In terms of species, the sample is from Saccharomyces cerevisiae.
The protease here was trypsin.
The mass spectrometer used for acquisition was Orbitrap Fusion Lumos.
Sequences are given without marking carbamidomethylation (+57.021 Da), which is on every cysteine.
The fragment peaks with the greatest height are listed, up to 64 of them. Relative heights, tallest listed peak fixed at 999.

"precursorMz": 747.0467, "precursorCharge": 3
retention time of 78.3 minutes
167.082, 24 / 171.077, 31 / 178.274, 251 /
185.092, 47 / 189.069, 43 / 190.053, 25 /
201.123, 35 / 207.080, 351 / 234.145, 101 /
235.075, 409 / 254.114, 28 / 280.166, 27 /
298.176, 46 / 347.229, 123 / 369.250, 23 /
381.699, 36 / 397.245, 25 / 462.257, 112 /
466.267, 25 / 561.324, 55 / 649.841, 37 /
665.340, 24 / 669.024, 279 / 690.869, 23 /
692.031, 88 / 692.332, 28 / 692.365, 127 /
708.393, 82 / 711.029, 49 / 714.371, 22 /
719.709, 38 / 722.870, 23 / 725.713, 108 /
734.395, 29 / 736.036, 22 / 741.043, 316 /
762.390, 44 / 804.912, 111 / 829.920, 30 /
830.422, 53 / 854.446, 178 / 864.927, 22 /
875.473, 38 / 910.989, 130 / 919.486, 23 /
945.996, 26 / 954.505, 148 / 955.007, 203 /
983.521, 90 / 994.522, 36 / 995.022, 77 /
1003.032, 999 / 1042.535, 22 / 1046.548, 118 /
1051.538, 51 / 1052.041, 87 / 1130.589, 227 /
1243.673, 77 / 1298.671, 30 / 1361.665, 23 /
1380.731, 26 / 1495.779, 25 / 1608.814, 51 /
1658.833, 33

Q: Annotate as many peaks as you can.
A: 234.15 y2 +SK; 347.23 y3 +L; 462.26 y4 +D; 561.32 y5 +V; 708.39 y6 +F; 983.52 y8 +QF; 1130.59 y9 +F; 1243.67 y10 +L; 1380.73 y11 +H; 690.87 y11^2; 1608.81 y13 +NN; 804.91 y13^2; 854.45 y14^2 +V; 910.99 y15^2 +L; 954.51 y16^2 +S; 1003.03 y17^2 +P; 669.02 y17^3; 1046.55 y18^2 +S; 235.08 b2 +M[+15.9949]S; 946.00 y16-17^2; 994.52 y17-17^2; 171.08 b2-64; 207.08 a2; 725.71 precursor-64^3; 741.04 precursor-18^3; 167.08 int. SP-18; 185.09 int. SP; 201.12 int. SL; 280.17 int. PSL-18; 298.18 int. PSL; 397.25 int. PSLV; 955.01 y16^2 M+1; 995.02 y17-17^2 M+1

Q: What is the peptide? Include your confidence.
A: M[+15.9949]SPSLVNNHLFQFFVDLSK
Probability correct: 0.99
Other contenders: n/a